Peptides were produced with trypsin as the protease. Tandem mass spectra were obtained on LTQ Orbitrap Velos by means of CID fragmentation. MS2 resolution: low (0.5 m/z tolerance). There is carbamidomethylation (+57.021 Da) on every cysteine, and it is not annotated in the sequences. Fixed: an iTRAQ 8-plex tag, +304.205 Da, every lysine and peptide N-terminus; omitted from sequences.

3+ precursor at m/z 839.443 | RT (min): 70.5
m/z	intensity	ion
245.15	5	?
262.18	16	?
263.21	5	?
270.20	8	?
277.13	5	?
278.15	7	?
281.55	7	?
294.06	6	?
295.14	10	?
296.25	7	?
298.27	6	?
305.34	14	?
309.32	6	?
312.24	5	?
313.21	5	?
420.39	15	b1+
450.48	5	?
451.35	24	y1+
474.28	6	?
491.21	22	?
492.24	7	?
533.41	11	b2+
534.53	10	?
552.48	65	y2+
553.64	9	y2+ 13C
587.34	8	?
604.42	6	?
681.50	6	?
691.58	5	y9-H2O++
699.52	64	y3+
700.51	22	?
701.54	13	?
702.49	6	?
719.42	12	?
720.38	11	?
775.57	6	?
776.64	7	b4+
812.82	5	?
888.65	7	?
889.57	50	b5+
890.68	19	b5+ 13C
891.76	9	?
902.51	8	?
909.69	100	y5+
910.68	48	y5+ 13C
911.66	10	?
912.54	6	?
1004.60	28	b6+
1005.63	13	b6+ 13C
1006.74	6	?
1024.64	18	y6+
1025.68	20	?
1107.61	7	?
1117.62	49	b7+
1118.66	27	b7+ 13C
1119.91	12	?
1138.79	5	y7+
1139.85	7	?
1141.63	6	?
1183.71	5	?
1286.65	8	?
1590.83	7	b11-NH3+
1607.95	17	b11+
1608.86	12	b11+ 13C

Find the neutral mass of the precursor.
2515.307 Da, where the mass equals 3 times (m/z − 1.00728).

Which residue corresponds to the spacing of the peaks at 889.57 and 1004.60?
The peaks are 115.03 apart, matching aspartate (D) with residue mass 115.03.

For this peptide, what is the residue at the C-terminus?
Lysine (K)

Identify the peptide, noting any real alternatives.
DINEIDINM[Oxidation]NDPLFTK
Confidence: 0.99